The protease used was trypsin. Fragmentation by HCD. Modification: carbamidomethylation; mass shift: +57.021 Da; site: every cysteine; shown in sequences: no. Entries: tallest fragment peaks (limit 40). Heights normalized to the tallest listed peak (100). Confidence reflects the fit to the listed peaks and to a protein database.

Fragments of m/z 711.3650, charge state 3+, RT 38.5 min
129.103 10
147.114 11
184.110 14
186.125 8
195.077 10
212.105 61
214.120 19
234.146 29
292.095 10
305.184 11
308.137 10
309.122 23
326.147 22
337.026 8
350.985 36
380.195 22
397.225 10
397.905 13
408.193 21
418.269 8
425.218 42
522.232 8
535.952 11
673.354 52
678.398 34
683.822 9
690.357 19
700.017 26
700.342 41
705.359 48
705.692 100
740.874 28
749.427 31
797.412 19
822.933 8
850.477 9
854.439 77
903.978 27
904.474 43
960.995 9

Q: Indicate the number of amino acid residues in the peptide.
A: 20 residues.

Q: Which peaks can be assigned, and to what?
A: y1 +K (147.114); y2 +S (234.146); y3 +A (305.184); y4 +I (418.269); y7 +ALM[Oxidation] (749.427); y8 +T (850.477); y13 2+ (690.357); y14 2+ +T (740.874); y15 2+ +L (797.412); y16 2+ +N (854.439); y17 2+ +V (903.978); y18 2+ +N (960.995); y19 3+ +P (673.354); b2 +NP (212.105); b3 +N (326.147); b4 +V (425.218); y1-H2O (129.103); b2-NH3 (195.077); b3-H2O (308.137); b3-NH3 (309.122); b4-NH3 (408.193); b5-NH3 (522.232); b13-NH3 2+ (683.822); a2 (184.110); a4 (397.225); p-H2O 3+ (705.359); p-NH3 3+ (705.692); int(NV-CO) (186.125); int(NV) (214.120); y17 2+ iso1 (904.474)

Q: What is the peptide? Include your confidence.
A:
1. NPNVNLTDKDGNTALM[Oxidation]IASK (high, 99%)